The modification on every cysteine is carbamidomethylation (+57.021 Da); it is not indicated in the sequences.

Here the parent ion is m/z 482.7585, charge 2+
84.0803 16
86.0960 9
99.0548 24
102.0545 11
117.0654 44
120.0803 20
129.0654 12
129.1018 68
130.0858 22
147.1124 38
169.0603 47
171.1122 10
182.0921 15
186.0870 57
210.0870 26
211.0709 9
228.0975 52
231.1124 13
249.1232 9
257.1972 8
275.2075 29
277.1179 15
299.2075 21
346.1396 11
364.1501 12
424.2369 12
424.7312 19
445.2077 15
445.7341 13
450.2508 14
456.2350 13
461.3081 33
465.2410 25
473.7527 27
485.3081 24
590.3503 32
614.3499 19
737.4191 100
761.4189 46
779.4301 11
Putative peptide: [+42.0106]-GQFESVKK
Confidence in the match: leaning, 80%
Assignments:
immonium K-NH3 84.0803
immonium E 102.0545
immonium F 120.0803
y1-H2O+ 129.1018
y1-NH3+ 130.0858
y1+ 147.1124
b2-H2O+ 210.0870
b2-NH3+ 211.0709
b2+ 228.0975
internal FE-CO 249.1232
y2-H2O+ 257.1972
y2+ 275.2075
internal FE 277.1179
internal FES-H2O 346.1396
internal FES 364.1501
y7-H2O++ 424.2369
y7-NH3++ 424.7312
y4+ 461.3081
parent-H2O++ 473.7527
y5+ 590.3503
y6+ 737.4191

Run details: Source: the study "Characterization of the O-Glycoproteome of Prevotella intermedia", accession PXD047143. The sample was prepared from Prevotella intermedia ATCC 25611 = DSM 20706. Sample conditions: strain: ATCC 25611. The peptides result from digestion with trypsin. Source instrument: Orbitrap Fusion Lumos.